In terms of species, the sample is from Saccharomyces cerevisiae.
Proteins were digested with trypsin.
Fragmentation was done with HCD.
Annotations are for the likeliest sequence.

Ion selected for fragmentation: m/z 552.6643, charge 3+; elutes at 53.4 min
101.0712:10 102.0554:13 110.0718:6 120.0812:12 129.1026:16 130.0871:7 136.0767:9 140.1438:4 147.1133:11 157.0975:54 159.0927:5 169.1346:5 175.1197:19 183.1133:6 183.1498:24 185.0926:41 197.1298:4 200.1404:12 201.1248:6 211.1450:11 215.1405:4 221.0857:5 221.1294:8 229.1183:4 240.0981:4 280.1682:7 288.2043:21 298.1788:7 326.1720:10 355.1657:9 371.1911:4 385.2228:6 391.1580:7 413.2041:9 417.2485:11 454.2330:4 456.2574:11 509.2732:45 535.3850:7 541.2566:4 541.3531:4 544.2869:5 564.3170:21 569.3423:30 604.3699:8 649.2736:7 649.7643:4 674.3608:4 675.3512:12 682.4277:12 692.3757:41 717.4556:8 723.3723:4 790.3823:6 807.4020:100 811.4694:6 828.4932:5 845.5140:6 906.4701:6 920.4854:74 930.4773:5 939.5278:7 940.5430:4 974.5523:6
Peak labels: {"147.1133": "y1 +K", "604.3699": "y5", "717.4556": "y6 +L", "845.5140": "y7 +Q", "974.5523": "y8 +E", "385.2228": "b3 +RID", "456.2574": "b4 +A", "569.3423": "b5 +I", "682.4277": "b6 +I", "811.4694": "b7 +E", "939.5278": "b8 +Q", "129.1026": "y1-H2O", "130.0871": "y1-NH3", "828.4932": "y7-NH3", "101.0712": "immonium Q", "102.0554": "immonium E"}
Peptide: RIDAIIEQLELSKK (high)
Molecular formula: C73H130N20O23
Intensity explained: 19%
Source protein: Presequence protease, mitochondrial (CYM1, P32898)
Neutral mass: 1654.971 Da
Stretches of unproven order: R1-D3, E10-K13